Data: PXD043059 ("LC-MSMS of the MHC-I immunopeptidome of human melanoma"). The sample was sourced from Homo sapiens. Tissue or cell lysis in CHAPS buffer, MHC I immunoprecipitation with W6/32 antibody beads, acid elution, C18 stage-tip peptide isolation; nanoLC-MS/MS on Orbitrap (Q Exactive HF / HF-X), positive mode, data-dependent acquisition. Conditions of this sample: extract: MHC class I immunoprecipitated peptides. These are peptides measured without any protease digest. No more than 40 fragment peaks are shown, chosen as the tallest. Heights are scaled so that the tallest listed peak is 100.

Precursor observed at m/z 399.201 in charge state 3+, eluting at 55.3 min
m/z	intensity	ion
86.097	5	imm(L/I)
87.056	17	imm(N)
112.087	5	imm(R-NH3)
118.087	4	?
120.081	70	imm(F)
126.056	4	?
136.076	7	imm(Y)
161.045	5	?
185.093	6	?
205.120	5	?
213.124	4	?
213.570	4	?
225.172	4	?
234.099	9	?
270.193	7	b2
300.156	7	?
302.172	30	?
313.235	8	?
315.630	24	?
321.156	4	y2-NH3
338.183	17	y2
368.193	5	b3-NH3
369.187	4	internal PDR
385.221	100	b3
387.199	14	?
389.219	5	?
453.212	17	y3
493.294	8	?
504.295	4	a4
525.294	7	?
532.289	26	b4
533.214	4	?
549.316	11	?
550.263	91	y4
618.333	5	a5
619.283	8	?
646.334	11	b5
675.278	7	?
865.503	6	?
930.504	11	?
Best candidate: RLDFNPDRY (0.99)
Mods: none; Theoretical neutral mass: 1194.5782 Da; Matched intensity: 67%; Backbone bonds with an ion: 6 of 8; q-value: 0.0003; Residues whose order the peaks leave open: R1-L2, R8-Y9